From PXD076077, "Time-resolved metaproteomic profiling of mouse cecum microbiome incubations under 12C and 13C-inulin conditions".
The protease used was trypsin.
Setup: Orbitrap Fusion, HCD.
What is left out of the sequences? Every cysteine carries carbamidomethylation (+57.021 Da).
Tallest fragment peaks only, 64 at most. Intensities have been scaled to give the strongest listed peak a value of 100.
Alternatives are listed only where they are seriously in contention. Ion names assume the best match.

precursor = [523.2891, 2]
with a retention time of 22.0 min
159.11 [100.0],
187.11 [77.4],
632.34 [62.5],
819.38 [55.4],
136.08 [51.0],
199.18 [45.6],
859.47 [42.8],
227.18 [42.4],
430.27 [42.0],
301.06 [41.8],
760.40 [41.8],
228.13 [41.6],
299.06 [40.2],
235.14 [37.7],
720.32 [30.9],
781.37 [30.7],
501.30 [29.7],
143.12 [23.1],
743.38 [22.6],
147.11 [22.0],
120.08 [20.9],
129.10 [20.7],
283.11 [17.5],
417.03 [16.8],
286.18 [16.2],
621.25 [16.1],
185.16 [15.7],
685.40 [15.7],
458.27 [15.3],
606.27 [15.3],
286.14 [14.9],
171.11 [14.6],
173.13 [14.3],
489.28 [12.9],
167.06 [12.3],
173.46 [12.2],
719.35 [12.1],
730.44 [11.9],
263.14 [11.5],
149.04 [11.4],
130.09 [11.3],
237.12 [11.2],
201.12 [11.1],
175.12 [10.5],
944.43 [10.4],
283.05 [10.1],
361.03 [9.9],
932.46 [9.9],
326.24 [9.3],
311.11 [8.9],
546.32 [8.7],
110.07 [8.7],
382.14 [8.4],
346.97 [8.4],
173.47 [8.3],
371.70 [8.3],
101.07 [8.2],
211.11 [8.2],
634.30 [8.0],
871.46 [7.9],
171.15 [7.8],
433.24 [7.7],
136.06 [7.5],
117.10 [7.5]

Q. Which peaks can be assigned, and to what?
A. y1 +K at 147.11, y4 +PSV at 430.27, y5 +A at 501.30, y6 +M at 632.34, y7 +Q at 760.40, y8 +V at 859.47, b2 +SV at 187.11, b3 +V at 286.18, y1-H2O at 129.10, y1-NH3 at 130.09, y7-NH3 at 743.38, y7-H2O^2 at 371.70, a2 at 159.11, Imm-Q at 101.07

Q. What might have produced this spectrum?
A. SVVQMAPSVK - firm, 99%

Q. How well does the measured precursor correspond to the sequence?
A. The calculated value is m/z 523.2892, and the resulting error is -0.1 ppm.

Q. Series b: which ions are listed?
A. b2 and b3.

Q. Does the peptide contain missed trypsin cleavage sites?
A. Count: 0.

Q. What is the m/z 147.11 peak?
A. Ion: y1. m/z: 147.11. Corresponds to the last residue (K), charge 1+.